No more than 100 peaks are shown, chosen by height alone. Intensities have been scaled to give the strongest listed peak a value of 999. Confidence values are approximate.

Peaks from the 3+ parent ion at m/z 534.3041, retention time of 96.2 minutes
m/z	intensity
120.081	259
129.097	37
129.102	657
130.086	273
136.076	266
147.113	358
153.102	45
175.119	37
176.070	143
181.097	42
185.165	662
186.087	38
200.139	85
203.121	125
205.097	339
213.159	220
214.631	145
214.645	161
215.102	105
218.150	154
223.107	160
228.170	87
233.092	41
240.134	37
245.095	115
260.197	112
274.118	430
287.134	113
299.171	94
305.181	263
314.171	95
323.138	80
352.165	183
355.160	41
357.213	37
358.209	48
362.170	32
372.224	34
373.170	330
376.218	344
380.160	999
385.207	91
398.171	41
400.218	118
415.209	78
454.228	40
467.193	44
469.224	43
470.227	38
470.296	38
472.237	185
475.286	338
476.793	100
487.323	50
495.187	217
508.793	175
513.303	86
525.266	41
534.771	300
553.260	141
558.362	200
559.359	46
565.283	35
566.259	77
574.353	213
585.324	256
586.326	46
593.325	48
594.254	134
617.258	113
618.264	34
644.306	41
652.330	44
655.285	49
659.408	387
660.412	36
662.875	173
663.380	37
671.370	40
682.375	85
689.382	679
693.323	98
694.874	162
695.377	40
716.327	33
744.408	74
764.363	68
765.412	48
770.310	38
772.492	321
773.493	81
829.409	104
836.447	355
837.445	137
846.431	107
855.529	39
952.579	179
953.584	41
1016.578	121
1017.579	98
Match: IVKEDPM(+15.99)LTANLLK
Certainty: 99%
Other contenders: none
Molecular formula: C71H125N17O22S
Calculated mass: 1599.8906 Da
Error: -0.1 ppm
Intensity explained: 42%
Observed mass: 1599.890 Da
Residues whose order the peaks leave open: K3-E4, N11-L12
Fragment ions: 129.102 = y1-H2O, 130.086 = y1-NH3, 147.113 = y1, 185.165 = a2, 213.159 = b2, 260.197 = y2, 287.134 = internal TAN, 299.171 = internal ANL, 355.160 = internal KED-H2O, 357.213 = internal VKE, 373.170 = internal KED, 400.218 = internal LTAN, 415.209 = b7²⁺, 470.227 = internal KEDP, 470.296 = b4, 472.237 = internal VKED, 476.793 = y9-CH4SO²⁺, 487.323 = y4, 508.793 = y9²⁺, 558.362 = y5, 585.324 = b5, 586.326 = b5 isotope, 644.306 = internal PM(+15.99)LTAN, 659.408 = y6, 660.412 = y6 isotope, 662.875 = y12-CH4SO²⁺, 663.380 = y12-CH4SO²⁺ isotope, 682.375 = b6, 694.874 = y12²⁺, 695.377 = y12²⁺ isotope, 744.408 = y13²⁺, 765.412 = b7-CH4SO, 772.492 = y7, 773.493 = y7 isotope, 829.409 = b7, 855.529 = y8-CH4SO, 952.579 = y9-CH4SO, 953.584 = y9-CH4SO isotope, 1016.578 = y9, 1017.579 = y9 isotope

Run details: This one is from Nautilia sp. PV-1. Experimental condition: strain: PV-1; material: cells; genome: NZ_CP026530. For digestion, trypsin was used. Data were collected on Q Exactive HF.